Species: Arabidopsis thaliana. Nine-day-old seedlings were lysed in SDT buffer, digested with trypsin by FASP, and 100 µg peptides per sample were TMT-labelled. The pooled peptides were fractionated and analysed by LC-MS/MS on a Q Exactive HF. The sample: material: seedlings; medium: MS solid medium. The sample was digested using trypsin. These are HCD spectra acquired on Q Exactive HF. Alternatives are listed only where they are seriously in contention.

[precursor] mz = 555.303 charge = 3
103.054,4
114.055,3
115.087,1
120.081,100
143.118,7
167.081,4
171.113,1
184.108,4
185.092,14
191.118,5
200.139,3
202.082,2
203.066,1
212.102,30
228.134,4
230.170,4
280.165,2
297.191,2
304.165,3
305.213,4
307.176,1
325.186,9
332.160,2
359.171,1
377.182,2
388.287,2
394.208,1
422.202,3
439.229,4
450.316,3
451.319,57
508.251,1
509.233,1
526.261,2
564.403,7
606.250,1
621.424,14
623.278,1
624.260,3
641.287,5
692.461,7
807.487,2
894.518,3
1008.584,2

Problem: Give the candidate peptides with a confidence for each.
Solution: [Acetyl]-AAFPNLNSDAGLK[TMTpro]
ID confidence: 0.99
Alternative assignments: none in contention

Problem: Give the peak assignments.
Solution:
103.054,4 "n/a"
114.055,3 "b1"
115.087,1 "n/a"
120.081,100 "imm(F)"
143.118,7 "int(GL-28)"
167.081,4 "b2-18"
171.113,1 "int(GL)"
184.108,4 "int(PN-28)"
185.092,14 "b2"
191.118,5 "n/a"
200.139,3 "int(NL-28)"
202.082,2 "int(NS)"
203.066,1 "int(SD)"
212.102,30 "int(PN)"
228.134,4 "int(NL)"
230.170,4 "n/a"
280.165,2 "n/a"
297.191,2 "n/a"
304.165,3 "a3"
305.213,4 "cleaved tag"
307.176,1 "n/a"
325.186,9 "int(PNL)"
332.160,2 "b3"
359.171,1 "int(FPN)"
377.182,2 "n/a"
388.287,2 "n/a"
394.208,1 "n/a"
422.202,3 "n/a"
439.229,4 "int(PNLN)"
450.316,3 "n/a"
451.319,57 "y1"
508.251,1 "n/a"
509.233,1 "n/a"
526.261,2 "int(PNLNS)"
564.403,7 "y2"
606.250,1 "n/a"
621.424,14 "y3"
623.278,1 "n/a"
624.260,3 "n/a"
641.287,5 "int(PNLNSD)"
692.461,7 "y4"
807.487,2 "y5"
894.518,3 "y6"
1008.584,2 "n/a"

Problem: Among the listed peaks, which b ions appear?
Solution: b1, b2 and b3.

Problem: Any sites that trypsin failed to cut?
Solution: Count: 0.

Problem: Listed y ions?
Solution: y1, y2, y3, y4, y5 and y6.